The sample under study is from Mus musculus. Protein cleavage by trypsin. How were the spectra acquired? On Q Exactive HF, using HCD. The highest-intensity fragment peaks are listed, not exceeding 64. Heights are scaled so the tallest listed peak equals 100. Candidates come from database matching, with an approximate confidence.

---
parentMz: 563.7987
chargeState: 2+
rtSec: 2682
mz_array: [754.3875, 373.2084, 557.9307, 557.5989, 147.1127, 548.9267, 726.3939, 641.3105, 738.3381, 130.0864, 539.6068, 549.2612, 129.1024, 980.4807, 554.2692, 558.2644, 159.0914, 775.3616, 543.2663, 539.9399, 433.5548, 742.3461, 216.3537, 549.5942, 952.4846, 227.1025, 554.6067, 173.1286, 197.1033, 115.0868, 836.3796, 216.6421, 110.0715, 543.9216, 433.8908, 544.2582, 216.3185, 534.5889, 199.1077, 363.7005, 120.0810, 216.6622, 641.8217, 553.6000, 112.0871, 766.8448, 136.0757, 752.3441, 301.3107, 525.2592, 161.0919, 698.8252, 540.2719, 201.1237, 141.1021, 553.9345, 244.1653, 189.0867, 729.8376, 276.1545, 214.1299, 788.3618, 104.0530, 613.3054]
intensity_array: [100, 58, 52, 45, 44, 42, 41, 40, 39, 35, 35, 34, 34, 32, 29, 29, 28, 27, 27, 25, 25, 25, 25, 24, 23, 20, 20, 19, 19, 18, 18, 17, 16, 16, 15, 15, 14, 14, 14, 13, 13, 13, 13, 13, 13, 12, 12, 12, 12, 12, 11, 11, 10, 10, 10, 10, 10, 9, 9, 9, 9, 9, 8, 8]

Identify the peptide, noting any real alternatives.
- SYRSFLPEK (prob. 95%)

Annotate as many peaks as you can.
112.0871: Imm-R-NH3, 120.0810: Imm-F, 129.1024: y1-H2O, 130.0864: y1-NH3, 136.0757: Imm-Y, 147.1127: y1, 276.1545: y2, 373.2084: y3, 554.2692: YRSF internal, 613.3054: a5, 641.3105: b5, 726.3939: a6, 754.3875: b6, 952.4846: a8, 980.4807: b8

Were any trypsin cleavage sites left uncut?
After R3; 1 in total.

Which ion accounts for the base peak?
m/z 754.3875 is identified as b6, representing the first 6 residues (SYRSFL), charge 1+.

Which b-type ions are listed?
b5, b6 and b8.